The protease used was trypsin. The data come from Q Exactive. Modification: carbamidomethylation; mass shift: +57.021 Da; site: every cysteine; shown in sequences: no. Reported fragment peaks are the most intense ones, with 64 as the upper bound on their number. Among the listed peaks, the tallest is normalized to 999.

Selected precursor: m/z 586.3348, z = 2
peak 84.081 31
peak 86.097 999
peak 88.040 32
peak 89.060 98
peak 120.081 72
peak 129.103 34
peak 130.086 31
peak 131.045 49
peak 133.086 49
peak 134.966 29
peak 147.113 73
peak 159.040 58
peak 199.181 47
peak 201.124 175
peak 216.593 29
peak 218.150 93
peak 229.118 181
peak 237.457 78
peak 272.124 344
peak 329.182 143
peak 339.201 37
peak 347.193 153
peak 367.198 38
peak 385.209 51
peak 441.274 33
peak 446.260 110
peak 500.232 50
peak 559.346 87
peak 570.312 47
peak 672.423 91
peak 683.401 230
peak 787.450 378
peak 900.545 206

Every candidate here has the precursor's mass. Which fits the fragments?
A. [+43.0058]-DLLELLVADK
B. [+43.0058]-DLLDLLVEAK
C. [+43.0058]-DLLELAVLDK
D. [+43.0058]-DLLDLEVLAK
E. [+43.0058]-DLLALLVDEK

Best fit: B
Matched b and y ion counts: 6 for A, 12 for B, 6 for C, 10 for D and 6 for E.

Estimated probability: 85%
What each peak is:
  147.113 y1+
  218.150 y2+
  347.193 y3+
  446.260 y4+
  559.346 y5+
  672.423 y6+
  787.450 y7+
  900.545 y8+
  159.040 b1+
  272.124 b2+
  385.209 b3+
  500.232 b4+
  129.103 y1-H2O+
  130.086 y1-NH3+
  201.124 y2-NH3+
  329.182 y3-H2O+
  367.198 b3-H2O+
  131.045 a1+
  229.118 internal-LD
  441.274 internal-DLLV
  84.081 imm. K-NH3
  86.097 imm. L/I
  88.040 imm. D